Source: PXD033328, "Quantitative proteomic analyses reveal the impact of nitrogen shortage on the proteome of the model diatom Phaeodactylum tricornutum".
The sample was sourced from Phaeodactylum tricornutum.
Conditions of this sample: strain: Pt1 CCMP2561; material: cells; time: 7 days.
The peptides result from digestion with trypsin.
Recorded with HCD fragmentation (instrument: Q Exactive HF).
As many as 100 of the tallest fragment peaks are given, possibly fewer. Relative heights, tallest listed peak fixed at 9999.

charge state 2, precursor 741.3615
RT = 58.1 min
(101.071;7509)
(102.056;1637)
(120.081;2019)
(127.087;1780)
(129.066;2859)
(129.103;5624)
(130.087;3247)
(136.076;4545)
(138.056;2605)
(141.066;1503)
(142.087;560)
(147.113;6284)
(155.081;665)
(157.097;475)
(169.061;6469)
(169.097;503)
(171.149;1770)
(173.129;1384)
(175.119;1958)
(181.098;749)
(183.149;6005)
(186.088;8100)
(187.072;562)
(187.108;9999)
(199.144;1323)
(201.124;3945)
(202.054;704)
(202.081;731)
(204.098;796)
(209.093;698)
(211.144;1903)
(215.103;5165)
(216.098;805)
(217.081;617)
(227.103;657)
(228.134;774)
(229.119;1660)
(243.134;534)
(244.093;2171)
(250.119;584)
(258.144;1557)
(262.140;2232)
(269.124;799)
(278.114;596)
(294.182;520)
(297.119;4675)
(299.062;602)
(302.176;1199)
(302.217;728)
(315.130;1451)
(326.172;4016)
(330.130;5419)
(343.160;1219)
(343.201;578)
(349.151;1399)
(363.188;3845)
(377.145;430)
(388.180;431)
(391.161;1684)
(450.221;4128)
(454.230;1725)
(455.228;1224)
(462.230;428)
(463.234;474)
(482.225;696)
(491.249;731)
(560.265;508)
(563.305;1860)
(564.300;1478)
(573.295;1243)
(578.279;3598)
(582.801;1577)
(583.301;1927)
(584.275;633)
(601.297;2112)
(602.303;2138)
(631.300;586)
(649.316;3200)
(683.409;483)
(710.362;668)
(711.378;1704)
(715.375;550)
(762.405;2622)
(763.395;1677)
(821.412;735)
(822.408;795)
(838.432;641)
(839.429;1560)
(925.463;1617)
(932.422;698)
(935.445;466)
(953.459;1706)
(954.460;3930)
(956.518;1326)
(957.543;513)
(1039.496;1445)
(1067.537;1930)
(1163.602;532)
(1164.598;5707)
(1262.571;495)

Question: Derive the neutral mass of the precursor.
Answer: The m/z less the proton mass (1.00728), all multiplied by 2, is 1480.708 Da.

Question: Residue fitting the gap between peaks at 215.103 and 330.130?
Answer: The observed gap, 115.027, agrees with the residue mass of aspartate (D), 115.027.

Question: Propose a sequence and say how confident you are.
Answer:
- DVDLNYLASQTDK - 99%

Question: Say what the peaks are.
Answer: 101.07 immonium Q | 129.10 y1-H2O | 130.09 y1-NH3 | 136.08 immonium Y | 147.11 y1 | 187.11 a2 | 215.10 b2 | 262.14 y2 | 330.13 b3 | 343.16 internal DLN | 363.19 y3 | 388.18 internal ASQT | 454.23 y8-H2O++ | 463.23 y8++ | 491.25 y4 | 560.27 y5-H2O | 578.28 y5 | 631.30 y6-H2O | 649.32 y6 | 762.41 y7 | 925.46 y8

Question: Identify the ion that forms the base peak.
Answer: The ion observed at m/z 187.108 is a2. It represents the first 2 residues (DV), charge 1+, minus CO.

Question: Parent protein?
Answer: Cell division cycle protein 48 (hCdc48, B5Y3R0), residues 666 to 678.

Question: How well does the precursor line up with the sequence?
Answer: Compared with the calculated m/z (741.3596), the error amounts to +2.6 ppm.